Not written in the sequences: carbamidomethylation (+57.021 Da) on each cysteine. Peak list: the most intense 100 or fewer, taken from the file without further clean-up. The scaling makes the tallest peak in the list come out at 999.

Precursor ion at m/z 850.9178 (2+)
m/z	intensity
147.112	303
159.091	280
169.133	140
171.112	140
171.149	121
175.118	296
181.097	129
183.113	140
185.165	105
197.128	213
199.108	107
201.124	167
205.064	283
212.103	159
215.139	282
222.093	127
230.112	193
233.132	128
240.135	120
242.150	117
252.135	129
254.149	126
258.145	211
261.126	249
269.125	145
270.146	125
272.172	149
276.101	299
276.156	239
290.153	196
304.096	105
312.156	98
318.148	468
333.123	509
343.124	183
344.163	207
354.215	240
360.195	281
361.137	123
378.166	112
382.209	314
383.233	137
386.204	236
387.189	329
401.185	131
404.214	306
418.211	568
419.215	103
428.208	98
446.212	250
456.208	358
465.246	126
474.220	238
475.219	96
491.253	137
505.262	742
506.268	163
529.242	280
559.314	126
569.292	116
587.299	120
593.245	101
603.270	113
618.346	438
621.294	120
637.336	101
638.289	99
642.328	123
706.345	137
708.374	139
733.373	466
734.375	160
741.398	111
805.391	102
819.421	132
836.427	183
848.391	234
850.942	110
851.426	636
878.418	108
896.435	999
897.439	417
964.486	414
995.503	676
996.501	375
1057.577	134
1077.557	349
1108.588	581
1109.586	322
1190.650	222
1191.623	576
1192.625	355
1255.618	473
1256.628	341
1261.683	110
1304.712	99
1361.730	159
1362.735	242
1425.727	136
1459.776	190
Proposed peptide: GAM(ox)GIM(ox)LVYDITQEK
Confidence in the match: very high, 99%
Theoretical neutral mass: 1699.8161 Da
Matched intensity: 54%
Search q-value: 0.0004
Precursor neutral mass: 1699.821 Da
Marked peaks:
147.112 y1
212.103 b3-CH4SO
258.145 y2-H2O
269.125 b4-CH4SO
276.101 b3
276.156 y2
318.148 internal-M(ox)GI
333.123 b4
360.195 internal-M(ox)LV
378.166 internal-VYD
382.209 b5-CH4SO
386.204 y3-H2O
387.189 y3-NH3
404.214 y3
491.253 internal-LVYD
505.262 y4
506.268 y4 isotope
529.242 b6-CH4SO
593.245 b6
618.346 y5
642.328 b7-CH4SO
733.373 y6
734.375 y6 isotope
741.398 b8-CH4SO
805.391 b8
878.418 y7-H2O
896.435 y7
897.439 y7 isotope
995.503 y8
996.501 y8 isotope
1108.588 y9
1109.586 y9 isotope
1191.623 y10-CH4SO
1192.625 y10-CH4SO isotope
1255.618 y10
1256.628 y10 isotope
1304.712 y11-CH4SO
1361.730 y12-CH4SO
1362.735 y12-CH4SO isotope
1425.727 y12

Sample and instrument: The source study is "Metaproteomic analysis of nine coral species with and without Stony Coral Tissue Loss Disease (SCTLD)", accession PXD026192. Metaproteomic survey of the coral holobiont in nine reef-building coral species sampled as apparently healthy colonies or colonies with Stony Coral Tissue Loss Disease (SCTLD), to find molecular traits of disease progression shared across species. The runs here cover six species. Conditions of this sample: organism: Meandrina meandrites; material: coral nubbin (tissue with skeleton). Digest: trypsin. MS instrument: Orbitrap Fusion Lumos.